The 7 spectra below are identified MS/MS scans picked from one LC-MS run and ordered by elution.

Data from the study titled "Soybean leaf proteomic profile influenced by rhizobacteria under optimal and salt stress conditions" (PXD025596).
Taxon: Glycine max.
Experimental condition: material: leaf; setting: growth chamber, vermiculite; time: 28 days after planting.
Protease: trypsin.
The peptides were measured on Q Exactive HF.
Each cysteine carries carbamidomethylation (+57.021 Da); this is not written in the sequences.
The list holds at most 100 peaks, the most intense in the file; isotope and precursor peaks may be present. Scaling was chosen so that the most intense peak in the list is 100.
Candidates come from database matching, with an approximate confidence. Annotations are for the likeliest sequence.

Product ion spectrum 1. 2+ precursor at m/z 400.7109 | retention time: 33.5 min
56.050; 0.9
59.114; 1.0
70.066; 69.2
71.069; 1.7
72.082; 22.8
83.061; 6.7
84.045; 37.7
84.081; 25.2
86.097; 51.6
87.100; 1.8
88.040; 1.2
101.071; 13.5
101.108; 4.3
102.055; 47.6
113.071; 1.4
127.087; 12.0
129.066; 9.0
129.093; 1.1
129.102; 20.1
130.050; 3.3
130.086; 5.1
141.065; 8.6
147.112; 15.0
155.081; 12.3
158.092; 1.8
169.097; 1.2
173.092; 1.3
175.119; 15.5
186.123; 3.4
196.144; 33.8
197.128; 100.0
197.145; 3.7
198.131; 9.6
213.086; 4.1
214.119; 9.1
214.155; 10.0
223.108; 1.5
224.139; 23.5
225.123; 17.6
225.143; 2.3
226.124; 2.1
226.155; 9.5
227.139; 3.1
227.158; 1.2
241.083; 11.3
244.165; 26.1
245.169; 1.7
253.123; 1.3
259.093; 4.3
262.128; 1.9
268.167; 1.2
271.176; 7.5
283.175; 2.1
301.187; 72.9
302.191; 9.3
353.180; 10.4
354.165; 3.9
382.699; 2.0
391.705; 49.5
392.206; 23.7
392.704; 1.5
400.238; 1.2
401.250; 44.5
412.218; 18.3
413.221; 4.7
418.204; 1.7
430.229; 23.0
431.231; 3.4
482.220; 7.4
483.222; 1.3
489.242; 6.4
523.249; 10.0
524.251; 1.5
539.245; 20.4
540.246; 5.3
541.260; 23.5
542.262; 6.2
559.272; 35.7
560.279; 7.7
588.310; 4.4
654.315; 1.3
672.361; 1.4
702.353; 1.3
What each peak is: y(1) +K 147.11, y(2) +P 244.17, y(3) +G 301.19, y(4) +E 430.23, y(5) +E 559.27, y(6) +L 672.36, b(6) 654.32, y(1)-H2O 129.10, y(1)-NH3 130.09, y(2)-H2O 226.16, y(2)-NH3 227.14, y(3)-H2O 283.18, y(4)-H2O 412.22, y(5)-H2O 541.26, b(2)-H2O 224.14, b(2)-NH3 225.12, b(3)-H2O 353.18, b(3)-NH3 354.17, b(4)-H2O 482.22, b(5)-H2O 539.25, a(1) 101.07, a(2) 214.16, precursor-H2O++ 391.71, int(GP-CO) 127.09, int(GP) 155.08, int(EE-H2O) 241.08, int(EE) 259.09, immonium P 70.07, immonium E-H2O 84.05, immonium K-NH3 84.08, immonium L/I 86.10, immonium K 101.11, immonium E 102.06, immonium P isotope 71.07, immonium L/I isotope 87.10, b(2)-H2O isotope 225.14, b(2)-NH3 isotope 226.12, y(2)-H2O isotope 227.16, y(2) isotope 245.17, y(3) isotope 302.19, precursor-H2O++ isotope 392.21, precursor-H2O++ 2nd isotope 392.70, y(4)-H2O isotope 413.22, y(4) isotope 431.23, b(4)-H2O isotope 483.22, b(5)-H2O isotope 540.25, y(5)-H2O isotope 542.26, y(5) isotope 560.28
Best match: QLEEGPK
Assignment confidence: confident

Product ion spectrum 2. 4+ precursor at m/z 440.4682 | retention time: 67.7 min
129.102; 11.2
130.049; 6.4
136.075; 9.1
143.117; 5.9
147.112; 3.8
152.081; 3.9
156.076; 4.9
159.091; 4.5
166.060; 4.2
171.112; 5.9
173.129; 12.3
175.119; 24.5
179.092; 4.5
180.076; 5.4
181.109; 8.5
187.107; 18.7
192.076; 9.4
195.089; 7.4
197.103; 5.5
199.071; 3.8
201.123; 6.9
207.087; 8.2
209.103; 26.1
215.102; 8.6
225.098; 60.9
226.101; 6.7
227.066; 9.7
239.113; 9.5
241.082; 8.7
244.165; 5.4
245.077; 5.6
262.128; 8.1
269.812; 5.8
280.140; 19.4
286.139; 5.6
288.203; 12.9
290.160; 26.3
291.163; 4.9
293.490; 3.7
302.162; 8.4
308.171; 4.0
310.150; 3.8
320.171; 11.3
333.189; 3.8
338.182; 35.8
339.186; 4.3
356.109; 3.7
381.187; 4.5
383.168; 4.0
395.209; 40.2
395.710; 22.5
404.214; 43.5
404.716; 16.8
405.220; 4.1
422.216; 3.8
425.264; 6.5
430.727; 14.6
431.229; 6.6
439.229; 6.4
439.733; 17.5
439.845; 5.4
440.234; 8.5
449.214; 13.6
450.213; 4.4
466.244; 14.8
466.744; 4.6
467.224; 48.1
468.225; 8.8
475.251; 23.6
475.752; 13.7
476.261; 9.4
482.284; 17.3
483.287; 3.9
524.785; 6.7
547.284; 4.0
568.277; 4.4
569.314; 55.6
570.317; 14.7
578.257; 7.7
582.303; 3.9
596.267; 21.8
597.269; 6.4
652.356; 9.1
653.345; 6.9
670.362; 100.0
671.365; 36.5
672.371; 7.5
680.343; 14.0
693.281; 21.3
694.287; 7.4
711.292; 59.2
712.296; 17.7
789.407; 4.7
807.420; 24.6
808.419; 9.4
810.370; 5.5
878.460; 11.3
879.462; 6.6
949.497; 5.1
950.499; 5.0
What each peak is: y(1) +R 175.12, y(2) +L 288.20, y(3) +H 425.26, y(4) +G 482.28, y(5) +S 569.31, y(6) +T 670.36, y(7) +H 807.42, y(7)++ 404.21, y(7)+++ 269.81, y(8) +A 878.46, y(8)+++ 293.49, y(9) +A 949.50, y(9)++ 475.25, y(10)++ +V 524.79, y(11)++ +D 582.30, b(2) +HS 225.10, b(3) +L 338.18, b(4) +E 467.22, b(5) +E 596.27, b(6) +D 711.29, y(6)-H2O 652.36, y(7)-H2O 789.41, y(7)-H2O++ 395.21, y(8)-H2O++ 430.73, y(9)-H2O++ 466.24, b(2)-H2O 207.09, b(3)-H2O 320.17, b(4)-H2O 449.21, b(5)-H2O 578.26, b(6)-H2O 693.28, a(2) 197.10, a(4) 439.23, int(VA-CO) 143.12, int(VA) 171.11, int(SL-CO) 173.13, int(AH-CO) 181.11, int(DV-CO) 187.11, int(GH) 195.09, int(SL) 201.12, int(AH) 209.10, int(DV) 215.10, int(ED-H2O) 227.07, int(HT) 239.11, int(ED) 245.08, int(AAH) 280.14, int(DVA) 286.14, int(GHL) 308.17, int(AHT) 310.15, int(AAHT) 381.19, int(HTSG) 383.17, b(2) isotope 226.10, b(3) isotope 339.19, y(7)-H2O++ isotope 395.71, y(7)++ isotope 404.72, y(7)++ 2nd isotope 405.22, y(8)-H2O++ isotope 431.23, b(4)-H2O isotope 450.21, y(9)-H2O++ isotope 466.74, b(4) isotope 468.23, y(9)++ isotope 475.75, y(4) isotope 483.29, y(5) isotope 570.32, b(5) isotope 597.27, y(6) isotope 671.37, y(6) 2nd isotope 672.37, b(6)-H2O isotope 694.29, b(6) isotope 712.30, y(7) isotope 808.42, y(8) isotope 879.46, y(9) isotope 950.50
Best match: HSLEEDVAAHTSGHLR
Assignment confidence: confident

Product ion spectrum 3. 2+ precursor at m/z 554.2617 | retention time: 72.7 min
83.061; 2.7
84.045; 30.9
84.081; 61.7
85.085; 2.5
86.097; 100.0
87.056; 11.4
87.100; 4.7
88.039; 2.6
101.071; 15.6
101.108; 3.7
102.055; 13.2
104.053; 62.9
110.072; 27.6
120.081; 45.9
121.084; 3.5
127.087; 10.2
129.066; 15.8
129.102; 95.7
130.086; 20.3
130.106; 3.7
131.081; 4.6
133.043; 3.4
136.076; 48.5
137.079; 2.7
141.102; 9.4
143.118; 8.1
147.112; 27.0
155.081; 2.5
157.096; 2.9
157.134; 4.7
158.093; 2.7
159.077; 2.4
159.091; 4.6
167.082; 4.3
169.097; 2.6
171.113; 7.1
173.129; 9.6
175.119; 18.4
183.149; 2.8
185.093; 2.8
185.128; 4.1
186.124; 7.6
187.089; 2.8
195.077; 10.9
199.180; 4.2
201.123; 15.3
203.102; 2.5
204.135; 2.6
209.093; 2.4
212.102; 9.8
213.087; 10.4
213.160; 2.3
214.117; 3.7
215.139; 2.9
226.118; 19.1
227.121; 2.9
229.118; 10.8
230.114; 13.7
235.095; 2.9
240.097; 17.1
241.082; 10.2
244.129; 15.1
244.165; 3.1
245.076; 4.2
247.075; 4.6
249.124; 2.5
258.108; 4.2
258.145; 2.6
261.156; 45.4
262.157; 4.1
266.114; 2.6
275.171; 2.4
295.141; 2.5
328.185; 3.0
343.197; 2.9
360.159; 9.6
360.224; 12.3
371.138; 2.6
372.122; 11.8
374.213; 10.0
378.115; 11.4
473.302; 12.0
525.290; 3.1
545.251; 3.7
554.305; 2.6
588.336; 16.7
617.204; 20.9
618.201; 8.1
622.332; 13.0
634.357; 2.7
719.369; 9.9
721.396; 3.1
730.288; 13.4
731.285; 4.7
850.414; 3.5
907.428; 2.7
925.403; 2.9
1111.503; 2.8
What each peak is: y(1) +K 147.11, y(2) +N 261.16, y(3) +V 360.22, y(4) +L 473.30, y(5) +D 588.34, y(6) +M 719.37, y(7) +M 850.41, b(2) +QE 258.11, y(1)-H2O 129.10, y(1)-NH3 130.09, y(2)-NH3 244.13, y(3)-NH3 343.20, b(2)-H2O 240.10, b(2)-NH3 241.08, b(3)-H2O 371.14, b(3)-NH3 372.12, b(5)-H2O 617.20, b(6)-H2O 730.29, a(1) 101.07, a(2) 230.11, precursor-H2O++ 545.25, int(DLV) 328.19, int(MDL) 360.16, int(MMD) 378.12, immonium E-H2O 84.05, immonium K-NH3 84.08, immonium L/I 86.10, immonium N 87.06, immonium D 88.04, immonium K 101.11, immonium E 102.06, immonium M 104.05, immonium K-NH3 isotope 85.09, immonium L/I isotope 87.10, y(1)-H2O isotope 130.11, y(2) isotope 262.16, b(5)-H2O isotope 618.20, b(6)-H2O isotope 731.29
Best match: QEMMDLVNK
Assignment confidence: confident

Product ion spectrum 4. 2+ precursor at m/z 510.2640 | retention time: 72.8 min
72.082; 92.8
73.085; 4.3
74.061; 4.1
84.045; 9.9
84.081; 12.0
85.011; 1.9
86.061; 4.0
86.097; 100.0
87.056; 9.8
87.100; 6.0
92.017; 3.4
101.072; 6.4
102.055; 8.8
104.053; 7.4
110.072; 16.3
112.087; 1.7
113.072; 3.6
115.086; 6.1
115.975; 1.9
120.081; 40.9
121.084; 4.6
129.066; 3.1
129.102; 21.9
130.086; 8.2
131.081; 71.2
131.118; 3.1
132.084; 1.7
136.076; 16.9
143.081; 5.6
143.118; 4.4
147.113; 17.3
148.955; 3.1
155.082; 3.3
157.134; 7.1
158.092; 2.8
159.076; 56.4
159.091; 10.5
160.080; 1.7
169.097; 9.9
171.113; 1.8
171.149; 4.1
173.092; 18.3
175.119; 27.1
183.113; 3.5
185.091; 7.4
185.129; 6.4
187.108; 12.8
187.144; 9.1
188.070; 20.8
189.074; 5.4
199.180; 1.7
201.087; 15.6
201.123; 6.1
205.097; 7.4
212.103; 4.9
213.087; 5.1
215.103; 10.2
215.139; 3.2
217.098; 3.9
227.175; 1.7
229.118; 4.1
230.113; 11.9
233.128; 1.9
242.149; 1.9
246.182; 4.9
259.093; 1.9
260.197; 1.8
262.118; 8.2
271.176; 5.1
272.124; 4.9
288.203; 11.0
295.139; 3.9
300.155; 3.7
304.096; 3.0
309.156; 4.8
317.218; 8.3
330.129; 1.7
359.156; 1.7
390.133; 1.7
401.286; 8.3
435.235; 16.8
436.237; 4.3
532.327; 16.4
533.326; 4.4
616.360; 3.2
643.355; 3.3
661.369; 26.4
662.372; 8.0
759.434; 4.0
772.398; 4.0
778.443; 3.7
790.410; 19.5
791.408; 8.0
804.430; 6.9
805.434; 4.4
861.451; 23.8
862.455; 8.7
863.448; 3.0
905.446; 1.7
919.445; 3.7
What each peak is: y(1) +R 175.12, y(2) +L 288.20, y(3) +I 401.29, y(4) +M 532.33, y(5) +E 661.37, y(6) +E 790.41, y(7) +A 861.45, b(2) +SA 159.08, b(3) +A 230.11, b(4) +E 359.16, y(1)-NH3 158.09, y(2)-NH3 271.18, y(5)-H2O 643.36, y(6)-H2O 772.40, b(3)-H2O 212.10, a(2) 131.08, int(AA-CO) 115.09, int(AA) 143.08, int(AE-CO) 173.09, int(IL-CO) 199.18, int(AE) 201.09, int(IL) 227.18, int(EE) 259.09, int(AAE) 272.12, int(AEE) 330.13, int(EEM) 390.13, immonium E-H2O 84.05, immonium L/I 86.10, immonium E 102.06, immonium M 104.05, immonium R-NH3 112.09, immonium L/I isotope 87.10, a(2) isotope 132.08, b(2) isotope 160.08, y(4) isotope 533.33, y(5) isotope 662.37, y(6) isotope 791.41, y(7) isotope 862.46
Best match: SAAEEMILR
Assignment confidence: confident

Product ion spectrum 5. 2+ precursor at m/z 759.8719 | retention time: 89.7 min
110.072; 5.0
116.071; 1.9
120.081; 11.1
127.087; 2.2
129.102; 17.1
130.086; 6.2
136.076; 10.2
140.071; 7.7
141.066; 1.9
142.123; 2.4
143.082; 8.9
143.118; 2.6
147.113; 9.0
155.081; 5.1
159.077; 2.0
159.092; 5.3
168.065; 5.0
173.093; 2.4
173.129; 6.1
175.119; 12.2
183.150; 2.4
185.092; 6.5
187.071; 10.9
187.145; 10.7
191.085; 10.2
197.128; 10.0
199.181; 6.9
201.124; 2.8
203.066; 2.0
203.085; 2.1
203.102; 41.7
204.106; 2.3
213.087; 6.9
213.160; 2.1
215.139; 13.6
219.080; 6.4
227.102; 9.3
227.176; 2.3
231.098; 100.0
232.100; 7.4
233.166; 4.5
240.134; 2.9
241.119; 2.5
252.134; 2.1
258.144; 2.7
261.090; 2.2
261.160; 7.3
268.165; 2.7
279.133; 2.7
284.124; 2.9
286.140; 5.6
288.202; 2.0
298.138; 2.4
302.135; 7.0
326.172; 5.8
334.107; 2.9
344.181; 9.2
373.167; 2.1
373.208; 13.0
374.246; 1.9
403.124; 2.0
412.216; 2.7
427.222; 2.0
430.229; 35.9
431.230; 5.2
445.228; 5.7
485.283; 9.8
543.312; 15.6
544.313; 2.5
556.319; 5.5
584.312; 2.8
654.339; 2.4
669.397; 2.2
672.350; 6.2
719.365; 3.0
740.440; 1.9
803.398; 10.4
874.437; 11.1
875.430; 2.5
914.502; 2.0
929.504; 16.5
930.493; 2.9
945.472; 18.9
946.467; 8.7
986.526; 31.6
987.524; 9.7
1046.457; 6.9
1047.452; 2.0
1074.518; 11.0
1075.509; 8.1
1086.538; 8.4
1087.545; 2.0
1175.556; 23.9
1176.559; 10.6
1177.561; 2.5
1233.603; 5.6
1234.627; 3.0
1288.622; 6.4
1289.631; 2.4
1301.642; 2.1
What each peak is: y(1) +K 147.11, y(3) +PE 373.21, y(4) +G 430.23, y(5) +L 543.31, y(6) +E 672.35, y(7) +M 803.40, y(8) +A 874.44, y(9) +A 945.47, y(10) +E 1074.52, y(11) +T 1175.56, b(2) +TE 231.10, b(3) +I 344.18, b(4) +T 445.23, y(1)-H2O 129.10, y(1)-NH3 130.09, y(2)-H2O 258.14, y(4)-H2O 412.22, y(6)-H2O 654.34, b(2)-H2O 213.09, b(3)-H2O 326.17, b(4)-H2O 427.22, a(2) 203.10, int(GP-CO) 127.09, int(AA) 143.08, int(GP) 155.08, int(IT-CO) 187.15, int(IT-H2O) 197.13, int(AM) 203.09, int(IT) 215.14, int(PE) 227.10, int(ME) 261.09, int(LGP) 268.17, int(GPE) 284.12, int(TEA) 302.14, a(2) isotope 204.11, b(2) isotope 232.10, y(4) isotope 431.23, y(5) isotope 544.31, y(9) isotope 946.47, y(11) isotope 1176.56, y(11) 2nd isotope 1177.56
Best match: TEITEAAMELGPEK
Assignment confidence: confident

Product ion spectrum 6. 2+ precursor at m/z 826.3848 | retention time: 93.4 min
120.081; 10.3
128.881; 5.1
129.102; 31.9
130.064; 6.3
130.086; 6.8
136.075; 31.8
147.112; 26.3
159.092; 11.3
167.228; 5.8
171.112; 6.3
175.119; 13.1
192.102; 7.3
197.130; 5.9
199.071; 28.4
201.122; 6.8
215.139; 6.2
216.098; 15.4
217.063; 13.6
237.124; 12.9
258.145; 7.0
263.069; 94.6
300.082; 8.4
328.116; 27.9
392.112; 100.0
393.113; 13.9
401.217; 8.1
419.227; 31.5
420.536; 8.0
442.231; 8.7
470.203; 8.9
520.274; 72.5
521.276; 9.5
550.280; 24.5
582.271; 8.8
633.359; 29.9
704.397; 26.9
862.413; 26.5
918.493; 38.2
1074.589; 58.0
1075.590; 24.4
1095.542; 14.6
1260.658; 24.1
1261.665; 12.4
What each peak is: y(1) +K 147.11, y(4) +GSQ 419.23, y(5) +T 520.27, y(6) +I 633.36, y(7) +A 704.40, y(9) +DV 918.49, y(11) +GV 1074.59, y(12) +W 1260.66, b(2) +M[Oxidation]D 263.07, b(3) +E 392.11, y(1)-H2O 129.10, y(1)-NH3 130.09, y(2)-NH3 258.15, y(4)-H2O 401.22, b(2)-CH4SO 199.07, b(3)-CH4SO 328.12, int(VA) 171.11, int(IT-H2O) 197.13, int(IT) 215.14, int(SQ) 216.10, immonium W 159.09, b(3) isotope 393.11, y(5) isotope 521.28, y(11) isotope 1075.59, y(12) isotope 1261.67
Best match: M[Oxidation]DEWGVDVAITGSQK
Assignment confidence: confident

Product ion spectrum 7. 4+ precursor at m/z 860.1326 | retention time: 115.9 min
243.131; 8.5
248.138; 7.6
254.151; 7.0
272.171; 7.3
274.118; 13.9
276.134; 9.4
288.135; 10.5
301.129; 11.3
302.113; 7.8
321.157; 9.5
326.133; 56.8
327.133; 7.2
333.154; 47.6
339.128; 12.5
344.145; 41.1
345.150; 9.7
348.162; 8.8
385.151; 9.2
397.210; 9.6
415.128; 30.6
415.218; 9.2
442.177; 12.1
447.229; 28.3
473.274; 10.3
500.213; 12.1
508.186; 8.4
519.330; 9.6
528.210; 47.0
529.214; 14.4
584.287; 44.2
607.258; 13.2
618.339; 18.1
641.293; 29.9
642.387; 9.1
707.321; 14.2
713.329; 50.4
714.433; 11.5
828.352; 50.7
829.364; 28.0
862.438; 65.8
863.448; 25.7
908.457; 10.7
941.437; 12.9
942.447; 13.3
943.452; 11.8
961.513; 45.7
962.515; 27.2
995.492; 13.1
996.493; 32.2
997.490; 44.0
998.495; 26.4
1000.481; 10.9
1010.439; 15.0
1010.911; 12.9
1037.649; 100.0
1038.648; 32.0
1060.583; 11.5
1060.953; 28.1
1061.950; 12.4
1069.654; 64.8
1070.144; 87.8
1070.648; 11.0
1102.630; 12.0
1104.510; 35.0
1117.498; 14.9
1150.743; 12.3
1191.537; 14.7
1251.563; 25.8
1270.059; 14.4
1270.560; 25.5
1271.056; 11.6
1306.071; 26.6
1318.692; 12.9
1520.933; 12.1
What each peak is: y(4) 447.23, y(5) +H 584.29, y(6) +E 713.33, y(8) +ID 941.44, y(9) +Y 1104.51, y(10) +F 1251.56, y(17)++ 1010.44, y(18)++ +T 1060.95, y(19)++ +L 1117.50, y(22)++ +GTF 1270.06, b(3) +GFQ 333.15, b(8) 828.35, y(6)-H2O++ 348.16, b(6)-NH3 607.26, int(GFA) 276.13, y(8) isotope 942.45, y(8) 2nd isotope 943.45, y(22)++ isotope 1270.56, y(22)++ 2nd isotope 1271.06
Best match: GFQFGSGFAGTFLTGSEHNDEFYIDEHGNTR
Assignment confidence: probable